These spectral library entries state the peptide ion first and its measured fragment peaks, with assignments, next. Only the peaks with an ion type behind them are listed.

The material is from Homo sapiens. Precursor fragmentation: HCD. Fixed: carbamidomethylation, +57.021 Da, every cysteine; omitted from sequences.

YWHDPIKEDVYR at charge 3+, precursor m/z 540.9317
136.075 922 Y immonium
159.091 176 W immonium
175.118 235 y1
183.149 228 int. PI-CO
211.143 92 int. PI
253.092 999 int. HD
321.152 52 y2-NH3
322.154 422 a2
324.145 172 int. WH
338.180 136 y2
350.148 124 b2
396.697 44 y6-NH3 2+
405.210 171 y6 2+
424.548 118 y10 3+
424.883 119 y10 3+ iso1
437.250 354 y3
439.169 152 int. WHD
463.230 86 int. HDPI
487.206 133 b3
510.280 493 y8 2+
552.275 345 y4
567.792 107 y9 2+
602.232 313 b4
636.321 455 y10 2+
681.318 612 y5
699.286 42 b5
729.360 122 y11 2+
809.411 484 y6
812.378 101 b6
922.502 95 y7
1019.549 759 y8
1134.578 73 y9
1135.577 82 y9 iso1
Reliability: 99%